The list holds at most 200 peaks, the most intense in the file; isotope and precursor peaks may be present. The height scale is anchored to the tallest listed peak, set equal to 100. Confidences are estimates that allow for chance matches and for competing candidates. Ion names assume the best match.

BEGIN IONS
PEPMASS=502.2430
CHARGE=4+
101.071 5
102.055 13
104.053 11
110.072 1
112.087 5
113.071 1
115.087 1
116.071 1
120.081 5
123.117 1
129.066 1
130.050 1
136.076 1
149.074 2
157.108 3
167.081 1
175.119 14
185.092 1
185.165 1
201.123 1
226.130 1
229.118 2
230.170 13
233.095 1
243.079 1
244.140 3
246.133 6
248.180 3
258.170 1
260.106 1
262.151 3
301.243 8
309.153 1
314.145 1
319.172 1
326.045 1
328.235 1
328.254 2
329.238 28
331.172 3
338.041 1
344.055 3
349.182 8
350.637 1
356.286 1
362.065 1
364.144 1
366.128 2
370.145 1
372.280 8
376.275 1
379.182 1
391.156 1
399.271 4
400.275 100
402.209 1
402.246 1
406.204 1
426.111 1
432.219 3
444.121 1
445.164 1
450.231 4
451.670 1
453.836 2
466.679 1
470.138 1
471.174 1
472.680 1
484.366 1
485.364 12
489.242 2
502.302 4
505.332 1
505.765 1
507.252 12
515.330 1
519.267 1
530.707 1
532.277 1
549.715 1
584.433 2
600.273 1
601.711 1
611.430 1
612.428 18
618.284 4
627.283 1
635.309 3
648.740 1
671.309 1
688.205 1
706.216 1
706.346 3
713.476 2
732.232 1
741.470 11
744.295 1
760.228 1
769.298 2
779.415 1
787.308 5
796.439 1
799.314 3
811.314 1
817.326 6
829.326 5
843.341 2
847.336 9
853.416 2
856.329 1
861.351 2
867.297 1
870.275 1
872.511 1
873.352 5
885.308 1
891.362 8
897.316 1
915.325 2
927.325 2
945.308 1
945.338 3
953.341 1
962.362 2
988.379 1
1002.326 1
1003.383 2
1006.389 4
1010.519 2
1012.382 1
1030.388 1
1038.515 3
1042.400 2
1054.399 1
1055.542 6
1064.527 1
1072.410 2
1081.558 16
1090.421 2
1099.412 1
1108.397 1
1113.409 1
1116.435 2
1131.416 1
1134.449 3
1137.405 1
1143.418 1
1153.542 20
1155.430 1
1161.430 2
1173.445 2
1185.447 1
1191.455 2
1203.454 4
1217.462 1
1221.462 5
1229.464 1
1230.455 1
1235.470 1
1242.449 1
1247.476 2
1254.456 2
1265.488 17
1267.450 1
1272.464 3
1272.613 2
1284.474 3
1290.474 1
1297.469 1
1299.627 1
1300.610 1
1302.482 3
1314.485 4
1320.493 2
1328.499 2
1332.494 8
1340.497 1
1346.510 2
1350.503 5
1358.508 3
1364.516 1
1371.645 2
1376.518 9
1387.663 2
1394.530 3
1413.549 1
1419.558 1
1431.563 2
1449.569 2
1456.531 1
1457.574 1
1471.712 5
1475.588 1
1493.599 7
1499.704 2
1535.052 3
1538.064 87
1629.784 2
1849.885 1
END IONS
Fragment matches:
175.119: y1 +R
262.151: y2 +S
349.182: y3 +S
450.231: y4 +T
507.252: y5 +G
635.309: y6 +Q
706.346: y7 +A
853.416: y8 +F
1006.389: y9 +D[Cation:Ca]
1134.449: y10 +Q
1265.488: y11 +M
1394.530: y12 +E
1493.599: y13 +V
329.238: b1 +[TMT6plex]-V
400.275: b2 +A
612.428: b4 +LV
741.470: b5 +E
872.511: b6 +M
1153.542: b8 +QD[Cation:Ca]
1300.610: b9 +F
1371.645: b10 +A
1499.704: b11 +Q
157.108: y1-H2O
244.140: y2-H2O
331.172: y3-H2O
432.219: y4-H2O
489.242: y5-H2O
618.284: y6-NH3
309.153: y6-H2O(2+)
988.379: y9-H2O
1116.435: y10-H2O
1247.476: y11-H2O
1376.518: y12-H2O
1475.588: y13-H2O
301.243: a1
372.280: a2
485.364: a3
584.433: a4
713.476: a5
1272.613: a9
1471.712: a11
201.123: int VE-CO
229.118: int VE
260.106: int MQ
101.071: imm Q
102.055: imm E
104.053: imm M
112.087: imm R-NH3
120.081: imm F
230.170: cleaved tag
Match: [TMT6plex]-VALVEMQDFAQGTSSR with a calcium ion in place of two protons (+37.947 Da); the site is not settled, 90%
Protein match: Aerobic glycerol-3-phosphate dehydrogenase (glpD, Q99UH2); Location: 45-60

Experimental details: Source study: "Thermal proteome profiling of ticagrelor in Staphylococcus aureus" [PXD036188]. Species sampled: Staphylococcus aureus. Conditions of this sample: tmt mix: ticagrelor doses and temperatures (2D thermal proteome profiling). Digestion was done with trypsin. Which instrument? Q Exactive.